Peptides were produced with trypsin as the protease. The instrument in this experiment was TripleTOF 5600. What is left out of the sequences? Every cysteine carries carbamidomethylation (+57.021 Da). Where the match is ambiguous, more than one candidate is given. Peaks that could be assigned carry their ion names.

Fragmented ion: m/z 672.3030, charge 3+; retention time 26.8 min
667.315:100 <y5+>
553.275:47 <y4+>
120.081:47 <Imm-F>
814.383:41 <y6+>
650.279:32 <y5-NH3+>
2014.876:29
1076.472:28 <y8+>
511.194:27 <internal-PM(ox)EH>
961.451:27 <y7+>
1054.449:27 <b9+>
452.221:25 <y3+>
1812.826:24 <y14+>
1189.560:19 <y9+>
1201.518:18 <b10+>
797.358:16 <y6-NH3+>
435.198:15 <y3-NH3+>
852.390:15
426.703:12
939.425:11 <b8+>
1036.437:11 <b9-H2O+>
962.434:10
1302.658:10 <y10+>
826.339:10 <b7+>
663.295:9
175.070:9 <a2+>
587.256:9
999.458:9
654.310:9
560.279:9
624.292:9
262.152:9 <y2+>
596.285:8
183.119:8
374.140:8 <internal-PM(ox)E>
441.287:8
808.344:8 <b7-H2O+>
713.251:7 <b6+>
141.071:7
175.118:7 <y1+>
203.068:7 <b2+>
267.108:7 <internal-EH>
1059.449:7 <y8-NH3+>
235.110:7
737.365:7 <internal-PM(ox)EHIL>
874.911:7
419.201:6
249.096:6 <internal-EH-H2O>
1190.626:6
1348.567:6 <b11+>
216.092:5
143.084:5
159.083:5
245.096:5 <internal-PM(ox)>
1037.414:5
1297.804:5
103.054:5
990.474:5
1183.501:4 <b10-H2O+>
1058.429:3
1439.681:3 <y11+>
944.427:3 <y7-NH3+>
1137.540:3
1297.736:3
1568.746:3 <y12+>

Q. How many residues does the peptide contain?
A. Peptide length = 16 residues.

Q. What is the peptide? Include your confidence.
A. DSPM(ox)EHILDFFNTW(kyn)SR
Confidence: probable, 85%
Not ruled out: something unlisted (outside chance, 15%)

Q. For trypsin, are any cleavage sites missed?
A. The peptide contains none.

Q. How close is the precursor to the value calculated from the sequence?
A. Calculated m/z 672.3036 implies an error of -0.9 ppm.

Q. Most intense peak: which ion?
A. What appears at m/z 667.315 is y5+, namely the last 5 residues (NTWSR), charge 1+.